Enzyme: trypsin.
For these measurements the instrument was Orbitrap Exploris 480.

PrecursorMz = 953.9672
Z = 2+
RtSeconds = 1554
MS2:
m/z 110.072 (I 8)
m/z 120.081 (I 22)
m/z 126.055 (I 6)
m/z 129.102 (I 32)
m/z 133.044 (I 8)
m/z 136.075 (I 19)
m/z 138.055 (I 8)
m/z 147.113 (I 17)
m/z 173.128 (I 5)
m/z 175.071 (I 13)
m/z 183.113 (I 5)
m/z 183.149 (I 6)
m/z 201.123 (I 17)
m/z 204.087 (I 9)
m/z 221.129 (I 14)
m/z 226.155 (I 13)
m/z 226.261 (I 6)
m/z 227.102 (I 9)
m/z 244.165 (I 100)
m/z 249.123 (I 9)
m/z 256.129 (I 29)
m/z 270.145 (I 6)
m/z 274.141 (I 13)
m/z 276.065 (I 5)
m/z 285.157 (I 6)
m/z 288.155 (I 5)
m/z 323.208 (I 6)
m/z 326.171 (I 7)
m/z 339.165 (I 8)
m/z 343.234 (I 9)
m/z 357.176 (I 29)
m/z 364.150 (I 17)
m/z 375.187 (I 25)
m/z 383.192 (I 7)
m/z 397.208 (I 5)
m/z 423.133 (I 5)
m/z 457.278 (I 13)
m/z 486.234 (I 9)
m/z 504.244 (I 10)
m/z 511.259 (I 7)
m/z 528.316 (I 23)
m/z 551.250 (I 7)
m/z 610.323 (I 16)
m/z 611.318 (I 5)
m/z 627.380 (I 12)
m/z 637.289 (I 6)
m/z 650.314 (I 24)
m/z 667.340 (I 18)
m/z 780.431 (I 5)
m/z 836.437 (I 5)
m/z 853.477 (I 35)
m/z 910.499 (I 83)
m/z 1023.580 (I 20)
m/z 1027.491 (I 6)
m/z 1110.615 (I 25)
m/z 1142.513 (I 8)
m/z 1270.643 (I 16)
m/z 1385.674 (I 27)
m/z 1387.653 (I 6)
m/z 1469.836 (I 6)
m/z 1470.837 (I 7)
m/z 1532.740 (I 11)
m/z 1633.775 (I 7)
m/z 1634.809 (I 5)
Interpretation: SSVTFDC(cam)SLGPEVANVPK
ID confidence: confident
PTMs: carbamidomethylation on C7 | Molecular formula: C82H131N21O29S | Error: +2.9 ppm | Share of listed intensity explained: 79% | Bonds covered: 15 of 17 | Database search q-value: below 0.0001
Peak assignments: 147.11: y1, 244.17: y2, 343.23: y3, 457.28: y4, 528.32: y5, 627.38: y6, 853.48: y8, 910.50: y9, 1023.58: y10, 1110.62: y11, 1270.64: y12, 1385.67: y13, 1532.74: y14, 1633.78: y15, 175.07: b2, 274.14: b3, 375.19: b4, 637.29: b6, 129.10: y1-H2O, 226.16: y2-H2O, 256.13: b3-H2O, 357.18: b4-H2O, 504.24: b5-H2O, 173.13: int VT-CO, 183.11: int VT-H2O, 201.12: int VT, 221.13: int TF-CO, 227.10: int PE, 249.12: int TF, 270.15: int SVT-H2O, 276.07: int DC(cam), 285.16: int VAN, 288.16: int SVT, 326.17: int PEV, 364.15: int TFD, 383.19: int GPEV, 397.21: int LGPE, 423.13: int FDC(cam), 610.32: int PEVANV, 120.08: Imm-F, 133.04: Imm-C(cam)